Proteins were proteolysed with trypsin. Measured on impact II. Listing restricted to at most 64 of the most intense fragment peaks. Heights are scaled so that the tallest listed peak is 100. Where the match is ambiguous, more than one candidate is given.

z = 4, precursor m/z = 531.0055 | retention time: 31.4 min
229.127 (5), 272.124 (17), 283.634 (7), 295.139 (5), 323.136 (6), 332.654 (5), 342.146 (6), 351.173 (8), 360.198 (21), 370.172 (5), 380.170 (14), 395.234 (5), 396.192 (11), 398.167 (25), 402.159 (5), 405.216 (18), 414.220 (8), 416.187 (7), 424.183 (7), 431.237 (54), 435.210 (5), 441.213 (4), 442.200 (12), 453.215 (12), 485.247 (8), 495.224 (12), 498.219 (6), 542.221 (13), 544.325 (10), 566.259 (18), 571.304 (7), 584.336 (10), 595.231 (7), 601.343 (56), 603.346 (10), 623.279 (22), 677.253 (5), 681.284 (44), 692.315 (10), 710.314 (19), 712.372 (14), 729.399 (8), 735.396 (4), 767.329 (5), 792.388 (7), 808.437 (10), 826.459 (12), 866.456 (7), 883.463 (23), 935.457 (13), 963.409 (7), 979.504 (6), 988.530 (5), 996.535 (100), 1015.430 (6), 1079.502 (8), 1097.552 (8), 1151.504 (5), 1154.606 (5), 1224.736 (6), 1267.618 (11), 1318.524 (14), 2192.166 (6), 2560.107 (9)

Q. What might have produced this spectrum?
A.
  GSPGADGPAGSP(+15.99)GTP(+15.99)GPQGIAGQR	0.85

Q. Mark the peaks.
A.
- y3, 360.20
- y4, 431.24
- y5, 544.33
- y6, 601.34
- y7, 729.40
- y8, 826.46
- y9, 883.46
- y10, 996.54
- y11, 1097.55
- y12, 1154.61
- y13, 1267.62
- b5, 370.17
- b7, 542.22
- b9, 710.31
- b10, 767.33
- y7-NH3, 712.37
- y8-NH3²⁺, 405.22
- y9-NH3, 866.46
- y10-NH3, 979.50
- internal-P(+15.99)GT, 272.12
- internal-PGADG, 398.17
- internal-PGADGP, 495.22

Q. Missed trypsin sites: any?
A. No site was missed.